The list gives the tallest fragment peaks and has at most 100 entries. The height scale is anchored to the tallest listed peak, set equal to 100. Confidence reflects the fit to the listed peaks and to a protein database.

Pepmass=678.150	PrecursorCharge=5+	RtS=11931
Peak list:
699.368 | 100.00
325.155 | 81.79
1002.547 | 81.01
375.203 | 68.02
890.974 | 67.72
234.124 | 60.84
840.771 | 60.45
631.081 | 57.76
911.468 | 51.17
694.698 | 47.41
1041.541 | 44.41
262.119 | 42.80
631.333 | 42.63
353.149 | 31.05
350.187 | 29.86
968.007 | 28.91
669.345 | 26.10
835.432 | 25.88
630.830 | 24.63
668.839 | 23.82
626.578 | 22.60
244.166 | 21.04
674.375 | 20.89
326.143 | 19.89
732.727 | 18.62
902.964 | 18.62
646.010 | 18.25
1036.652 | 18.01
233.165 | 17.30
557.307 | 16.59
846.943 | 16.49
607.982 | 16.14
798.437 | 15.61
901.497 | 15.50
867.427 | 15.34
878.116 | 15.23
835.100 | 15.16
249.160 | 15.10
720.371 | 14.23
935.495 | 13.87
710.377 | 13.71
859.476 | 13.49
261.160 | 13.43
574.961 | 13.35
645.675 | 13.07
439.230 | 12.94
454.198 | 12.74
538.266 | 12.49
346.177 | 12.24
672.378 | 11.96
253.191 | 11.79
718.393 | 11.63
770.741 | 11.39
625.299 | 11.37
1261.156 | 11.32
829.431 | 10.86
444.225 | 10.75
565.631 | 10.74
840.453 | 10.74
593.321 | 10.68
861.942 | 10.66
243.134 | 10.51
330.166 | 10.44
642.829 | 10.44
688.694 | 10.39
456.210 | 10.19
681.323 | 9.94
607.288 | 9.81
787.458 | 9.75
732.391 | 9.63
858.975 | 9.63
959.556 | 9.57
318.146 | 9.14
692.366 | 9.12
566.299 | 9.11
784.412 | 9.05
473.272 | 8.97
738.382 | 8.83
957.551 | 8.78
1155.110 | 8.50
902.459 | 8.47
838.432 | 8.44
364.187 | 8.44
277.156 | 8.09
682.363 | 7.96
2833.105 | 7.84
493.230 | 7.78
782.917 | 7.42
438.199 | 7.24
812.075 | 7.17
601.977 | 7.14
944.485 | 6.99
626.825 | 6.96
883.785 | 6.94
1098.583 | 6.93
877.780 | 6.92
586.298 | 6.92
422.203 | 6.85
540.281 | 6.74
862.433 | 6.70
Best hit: NFLYSLEPNNLFLEQEHIHLHVPEGATPK (confidence 0.99)
PTMs: none; Chemical formula: C156H232N40O45; Calculated mass: 3385.7095 Da; Share of listed intensity explained: 51%; Cleavages seen: 20 of 28; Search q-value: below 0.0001; Protein match: Lon protease homolog, mitochondrial (Lon, Q7KUT2); Organism: Drosophila melanogaster
Peak assignments: 244.166: y2; 473.272: y5; 699.368: y7; 350.187: y7++; 798.437: y8; 935.495: y9; 593.321: y11++; 718.393: y13++; 782.917: y14++; 846.943: y15++; 911.468: y16++; 607.982: y16+++; 968.007: y17++; 645.675: y17+++; 1041.541: y18++; 694.698: y18+++; 732.391: y19+++; 1155.110: y20++; 840.771: y22+++; 883.785: y23+++; 262.119: b2; 375.203: b3; 538.266: b4; 625.299: b5; 738.382: b6; 867.427: b7; 838.432: y15-NH3++; 902.459: y16-H2O++; 607.288: b5-H2O; 720.371: b6-H2O; 234.124: a2; 233.165: internal FL-CO; 243.134: internal LE; 249.160: internal LY-CO; 261.160: internal FL; 277.156: internal LY; 326.143: internal PNN; 330.166: internal SLE; 346.177: internal LYS-H2O; 364.187: internal LYS; 439.230: internal PNNL; 456.210: internal PEGAT; 493.230: internal YSLE; 586.298: internal PNNLF; 646.010: y17+++ isotope; 732.727: y19+++ isotope

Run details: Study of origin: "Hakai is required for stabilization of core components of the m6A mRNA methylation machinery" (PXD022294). Material from Drosophila melanogaster was analysed. Sample conditions: strain: S2R+; material: cells; genotype: control knockdown (lacZ dsRNA). Digestion: trypsin. The mass spectrometer used was Q Exactive Plus, with HCD as the fragmentation method.